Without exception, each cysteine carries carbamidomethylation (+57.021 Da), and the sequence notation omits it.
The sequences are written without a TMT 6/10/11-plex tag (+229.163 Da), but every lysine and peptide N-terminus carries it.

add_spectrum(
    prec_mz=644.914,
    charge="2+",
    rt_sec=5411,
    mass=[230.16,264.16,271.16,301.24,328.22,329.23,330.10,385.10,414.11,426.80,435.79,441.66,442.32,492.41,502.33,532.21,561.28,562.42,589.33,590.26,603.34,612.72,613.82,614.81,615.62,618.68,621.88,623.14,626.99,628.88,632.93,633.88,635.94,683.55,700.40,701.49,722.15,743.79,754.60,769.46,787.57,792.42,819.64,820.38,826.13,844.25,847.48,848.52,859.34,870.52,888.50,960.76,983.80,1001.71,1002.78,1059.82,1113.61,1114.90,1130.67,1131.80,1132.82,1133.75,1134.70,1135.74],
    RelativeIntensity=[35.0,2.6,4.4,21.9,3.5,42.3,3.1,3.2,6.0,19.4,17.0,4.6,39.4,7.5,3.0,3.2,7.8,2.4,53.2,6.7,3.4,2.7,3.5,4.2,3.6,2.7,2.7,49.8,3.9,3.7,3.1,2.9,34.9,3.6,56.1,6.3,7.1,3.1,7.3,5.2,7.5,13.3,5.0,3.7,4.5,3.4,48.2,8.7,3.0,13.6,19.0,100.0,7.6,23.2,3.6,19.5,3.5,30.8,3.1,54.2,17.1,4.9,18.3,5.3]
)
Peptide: VLFPTTLIR, probability 99%
Modified residues: only the fixed ones
Molecular formula: C59[13C]4H106N13[15N]O14
Monoisotopic mass: 1287.8117 Da
Matched intensity: 58%
Bond coverage: 8 of 8
Organism: Homo sapiens
Termini: one end was not made by the enzyme
Ions assigned:
- y4+, 502.33
- y5+, 603.34
- y6+, 700.40
- y7+, 847.48
- y8+, 960.76
- b1+, 329.23
- b2+, 442.32
- b3+, 589.33
- b5+, 787.57
- b6+, 888.50
- b7+, 1001.71
- b8+, 1114.90
- y2-NH3+, 271.16
- b5-H2O+, 769.46
- b6-H2O+, 870.52
- a1+, 301.24
- precursor-H2O++, 635.94
- b3+ iso1, 590.26
- y6+ iso1, 701.49
- y7+ iso1, 848.52
- b7+ iso1, 1002.78

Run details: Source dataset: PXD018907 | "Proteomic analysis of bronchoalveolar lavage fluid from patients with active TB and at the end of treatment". The sample derives from Homo sapiens. BALF supernatant filtered, concentrated, albumin/IgG depleted, acetone precipitated, FASP trypsin digestion, TMT 10-plex labelling, pooled, C18 StageTip high-pH fractionation (10 fractions); nanoLC C18, Orbitrap Fusion Lumos, positive DDA SPS-MS3. Conditions of this sample: material: bronchoalveolar lavage fluid supernatant; mixed groups: active TB pretreatment and end of treatment in one TMT set; extract: albumin and IgG depleted, C18 StageTip fractionated peptides; fraction: fraction 9. The proteins were cleaved with trypsin. Run on Orbitrap Fusion Lumos, fragmented with CID. Low-resolution MS/MS; allow 0.5 m/z on fragment masses.